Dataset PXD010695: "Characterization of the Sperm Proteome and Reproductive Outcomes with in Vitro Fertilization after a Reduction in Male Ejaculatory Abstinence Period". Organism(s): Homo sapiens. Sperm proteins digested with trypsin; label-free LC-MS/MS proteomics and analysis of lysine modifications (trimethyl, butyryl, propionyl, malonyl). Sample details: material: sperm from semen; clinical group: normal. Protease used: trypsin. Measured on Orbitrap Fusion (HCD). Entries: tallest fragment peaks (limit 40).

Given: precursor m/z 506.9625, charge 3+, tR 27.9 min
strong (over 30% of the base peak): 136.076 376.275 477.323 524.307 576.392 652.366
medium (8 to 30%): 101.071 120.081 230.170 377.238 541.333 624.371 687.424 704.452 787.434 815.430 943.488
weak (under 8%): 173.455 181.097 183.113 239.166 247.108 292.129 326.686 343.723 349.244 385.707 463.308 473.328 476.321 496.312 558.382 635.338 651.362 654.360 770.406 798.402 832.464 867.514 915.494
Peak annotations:
101.07 → imm(Q)
120.08 → imm(F)
136.08 → imm(Y)
230.17 → intact tag
239.17 → y2^2
292.13 → internal-QY
343.72 → y4-18^2
349.24 → a1
376.28 → y1
377.24 → b1
477.32 → y2
496.31 → a2
524.31 → b2
558.38 → y3-18
576.39 → y3
624.37 → a3
635.34 → b3-17
652.37 → b3
687.42 → y4-17
704.45 → y4
787.43 → a4
798.40 → b4-17
815.43 → b4
867.51 → y5
915.49 → a5
943.49 → b5
Top hit: [TMT6plex]-FFQYQVTK[TMT6plex] [firm, 99%]
Formula: C68[13C]8H113N13[15N]2O17
Precursor mass error: +0.6 ppm
Explained intensity: 87%
Backbone bonds with an ion: 7 of 7
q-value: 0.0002
Species: Homo sapiens
Precursor neutral mass: 1517.866 Da
Residues the ladder does not order: none